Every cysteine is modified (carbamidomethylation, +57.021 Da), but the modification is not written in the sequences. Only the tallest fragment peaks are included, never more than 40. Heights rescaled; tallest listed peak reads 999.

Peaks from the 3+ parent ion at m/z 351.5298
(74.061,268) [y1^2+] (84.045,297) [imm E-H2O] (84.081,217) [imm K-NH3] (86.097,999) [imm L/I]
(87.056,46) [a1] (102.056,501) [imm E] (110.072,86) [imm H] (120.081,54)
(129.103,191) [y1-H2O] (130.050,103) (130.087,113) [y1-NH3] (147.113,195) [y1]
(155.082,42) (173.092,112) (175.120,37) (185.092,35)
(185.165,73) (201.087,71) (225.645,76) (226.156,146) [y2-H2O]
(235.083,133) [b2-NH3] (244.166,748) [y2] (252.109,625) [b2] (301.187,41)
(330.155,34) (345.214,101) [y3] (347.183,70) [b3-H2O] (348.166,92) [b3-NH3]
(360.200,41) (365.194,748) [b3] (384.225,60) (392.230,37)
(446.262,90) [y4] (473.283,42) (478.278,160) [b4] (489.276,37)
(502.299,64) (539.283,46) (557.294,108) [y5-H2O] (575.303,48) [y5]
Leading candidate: NHLLETTPK, 0.99
Theoretical neutral mass: 1051.5662 Da
Intensity explained: 86%
Protein match: Serine/threonine-protein kinase TAO1 (Taok1, Q5F2E8)
Order taken from the database: N1-H2

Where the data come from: Material from Mus musculus was analysed. Sample conditions: strain: B16F10; material: cells; genotype: stable expression of TurboID-MFN2; extract: streptavidin pull-down of biotinylated proteins. Peptides were produced with trypsin as the protease. The measurements used Q Exactive as the mass spectrometer and HCD for fragmentation.